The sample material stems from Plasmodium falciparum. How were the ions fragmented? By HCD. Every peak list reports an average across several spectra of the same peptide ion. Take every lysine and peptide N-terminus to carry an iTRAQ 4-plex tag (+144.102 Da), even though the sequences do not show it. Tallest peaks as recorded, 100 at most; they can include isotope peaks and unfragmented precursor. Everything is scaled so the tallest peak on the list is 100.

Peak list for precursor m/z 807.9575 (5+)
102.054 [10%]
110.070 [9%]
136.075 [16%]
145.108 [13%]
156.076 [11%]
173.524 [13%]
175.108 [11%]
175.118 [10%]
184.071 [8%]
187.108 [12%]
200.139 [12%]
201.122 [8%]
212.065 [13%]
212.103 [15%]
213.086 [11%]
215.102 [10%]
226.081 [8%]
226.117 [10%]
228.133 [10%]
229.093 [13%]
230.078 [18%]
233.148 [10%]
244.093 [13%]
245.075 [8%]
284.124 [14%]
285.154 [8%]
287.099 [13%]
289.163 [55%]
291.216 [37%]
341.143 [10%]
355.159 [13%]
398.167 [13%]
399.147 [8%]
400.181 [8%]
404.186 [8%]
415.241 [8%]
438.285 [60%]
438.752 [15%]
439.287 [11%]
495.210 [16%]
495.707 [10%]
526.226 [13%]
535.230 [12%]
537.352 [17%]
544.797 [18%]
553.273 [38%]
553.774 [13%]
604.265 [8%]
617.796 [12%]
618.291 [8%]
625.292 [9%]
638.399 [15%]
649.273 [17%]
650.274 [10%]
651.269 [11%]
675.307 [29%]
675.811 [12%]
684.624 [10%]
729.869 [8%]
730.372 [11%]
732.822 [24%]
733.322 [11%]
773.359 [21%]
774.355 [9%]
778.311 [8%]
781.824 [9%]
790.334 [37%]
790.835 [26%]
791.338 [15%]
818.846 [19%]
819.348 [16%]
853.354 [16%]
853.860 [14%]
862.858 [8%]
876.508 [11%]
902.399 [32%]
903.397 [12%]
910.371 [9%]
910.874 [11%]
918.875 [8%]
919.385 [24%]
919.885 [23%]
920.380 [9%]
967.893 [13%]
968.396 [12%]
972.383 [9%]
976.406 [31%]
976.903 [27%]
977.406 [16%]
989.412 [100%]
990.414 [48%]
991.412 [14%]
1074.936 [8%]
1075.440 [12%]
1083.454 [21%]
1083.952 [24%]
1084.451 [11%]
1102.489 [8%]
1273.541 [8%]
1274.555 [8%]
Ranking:
- SNEEKNDEDDDGSNNVDVVGDNIGNLPNENMDNR (confidence 99%)
Calculated mass: 4034.7512 Da; Matched intensity: 67%; Backbone bonds with an ion: 18 of 33
Peak identities:
m/z 989.41: y_8+
m/z 289.16: y_2+
m/z 990.41: y_8+ isotope
m/z 553.27: b_7++
m/z 790.33: b_11++
m/z 976.41: b_15++
m/z 675.31: b_9++
m/z 976.90: b_15++ isotope
m/z 790.84: b_11++ isotope
m/z 919.39: b_14++
m/z 732.82: b_10++
m/z 1083.95: b_17++ isotope
m/z 919.89: b_14++ isotope
m/z 1083.45: b_17++
m/z 818.85: b_12++
m/z 230.08: internal ND
m/z 649.27: y_5+
m/z 819.35: b_12++ isotope
m/z 977.41: b_15++ 2nd isotope
m/z 853.35: b_13-H2O++
m/z 495.21: y_8++
m/z 212.10: internal PN
m/z 791.34: b_11++ 2nd isotope
m/z 853.86: b_13-H2O++ isotope
m/z 991.41: y_8+ 2nd isotope
m/z 145.11: whole tag
m/z 244.09: internal NE
m/z 967.89: b_15-NH3++
m/z 229.09: internal NN
m/z 287.10: internal GDN
m/z 553.77: b_7++ isotope
m/z 187.11: internal VD-CO
m/z 675.81: b_9++ isotope
m/z 200.14: internal NI-CO
m/z 535.23: y_4+
m/z 968.40: b_15-NH3++ isotope
m/z 617.80: b_8++
m/z 1075.44: b_17-NH3++ isotope
m/z 910.87: b_14-NH3++
m/z 733.32: b_10++ isotope
m/z 1084.45: b_17++ 2nd isotope
m/z 228.13: internal NI
m/z 650.27: y_5+ isotope
m/z 175.12: y_1+
m/z 341.14: internal PNE
m/z 495.71: y_8++ isotope
m/z 102.05: Imm-E
m/z 215.10: internal VD
m/z 781.82: b_11-NH3++
m/z 910.37: b_14-H2O++
m/z 920.38: b_14++ 2nd isotope
m/z 972.38: y_8-NH3+
m/z 404.19: y_3+
m/z 1074.94: b_17-NH3++
m/z 778.31: y_6+
m/z 400.18: internal GDNI
m/z 604.27: b_4+
m/z 1102.49: y_9+
m/z 245.08: internal DE
m/z 285.15: internal NIG
m/z 226.08: internal NE-H2O
m/z 618.29: b_8++ isotope